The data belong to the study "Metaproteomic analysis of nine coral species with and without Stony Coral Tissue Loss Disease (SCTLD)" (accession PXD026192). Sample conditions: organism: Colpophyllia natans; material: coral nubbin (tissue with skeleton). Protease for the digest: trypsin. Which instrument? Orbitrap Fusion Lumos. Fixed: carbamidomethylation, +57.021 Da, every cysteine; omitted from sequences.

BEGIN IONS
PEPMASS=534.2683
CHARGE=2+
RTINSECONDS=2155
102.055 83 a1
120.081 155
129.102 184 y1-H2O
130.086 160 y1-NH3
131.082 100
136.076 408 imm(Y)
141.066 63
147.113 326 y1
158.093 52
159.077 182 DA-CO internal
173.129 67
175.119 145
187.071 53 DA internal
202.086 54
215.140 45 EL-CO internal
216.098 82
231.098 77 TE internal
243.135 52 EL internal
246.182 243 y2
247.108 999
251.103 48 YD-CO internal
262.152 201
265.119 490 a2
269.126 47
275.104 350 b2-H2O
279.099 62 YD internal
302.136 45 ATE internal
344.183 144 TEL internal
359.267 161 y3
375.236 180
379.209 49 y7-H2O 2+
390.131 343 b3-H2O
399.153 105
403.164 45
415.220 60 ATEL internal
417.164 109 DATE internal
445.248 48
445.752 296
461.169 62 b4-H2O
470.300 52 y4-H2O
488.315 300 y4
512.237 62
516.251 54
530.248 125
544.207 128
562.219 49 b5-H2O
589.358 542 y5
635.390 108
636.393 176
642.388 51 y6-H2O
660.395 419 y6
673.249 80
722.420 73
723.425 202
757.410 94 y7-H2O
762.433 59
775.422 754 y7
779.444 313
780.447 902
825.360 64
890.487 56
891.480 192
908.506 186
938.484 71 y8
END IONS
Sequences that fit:
  EYDATELVK (99%)
Modified residues: none; Monoisotopic mass: 1066.5183 Da